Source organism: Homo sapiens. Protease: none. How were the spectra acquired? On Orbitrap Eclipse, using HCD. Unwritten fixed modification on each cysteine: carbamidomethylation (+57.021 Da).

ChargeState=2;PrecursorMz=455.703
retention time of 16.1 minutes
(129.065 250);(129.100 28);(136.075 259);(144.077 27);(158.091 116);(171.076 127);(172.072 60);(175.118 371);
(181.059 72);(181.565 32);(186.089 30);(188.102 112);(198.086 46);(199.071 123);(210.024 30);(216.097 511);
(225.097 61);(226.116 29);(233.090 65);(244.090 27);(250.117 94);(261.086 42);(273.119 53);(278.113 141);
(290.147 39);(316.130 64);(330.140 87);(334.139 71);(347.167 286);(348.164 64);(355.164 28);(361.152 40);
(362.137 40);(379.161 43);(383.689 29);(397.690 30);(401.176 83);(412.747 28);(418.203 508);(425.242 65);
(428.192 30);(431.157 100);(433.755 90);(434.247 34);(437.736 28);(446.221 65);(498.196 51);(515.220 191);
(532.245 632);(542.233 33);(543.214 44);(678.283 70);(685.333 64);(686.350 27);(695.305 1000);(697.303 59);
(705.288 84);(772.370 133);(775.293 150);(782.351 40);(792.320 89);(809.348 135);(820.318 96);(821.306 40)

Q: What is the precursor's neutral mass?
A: 909.391 Da, from (m/z − 1.00728) × 2.

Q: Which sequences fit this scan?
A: TNYNAGDR
Probability correct: 99%
Runners-up: nothing close

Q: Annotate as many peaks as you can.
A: internal AG = 129.065 | immonium Y = 136.075 | y1-NH3 = 158.091 | y1 = 175.118 | internal NA = 186.089 | a2 = 188.102 | b2-H2O = 198.086 | b2-NH3 = 199.071 | b2 = 216.097 | internal AGD = 244.090 | internal NY-CO = 250.117 | y2-NH3 = 273.119 | internal NY = 278.113 | y2 = 290.147 | y3-NH3 = 330.140 | y3 = 347.167 | b3-H2O = 361.152 | b3-NH3 = 362.137 | b3 = 379.161 | y4-NH3 = 401.176 | y4 = 418.203 | y5-NH3 = 515.220 | y5 = 532.245 | y6-NH3 = 678.283 | y6 = 695.305 | y7-NH3 = 792.320 | y7 = 809.348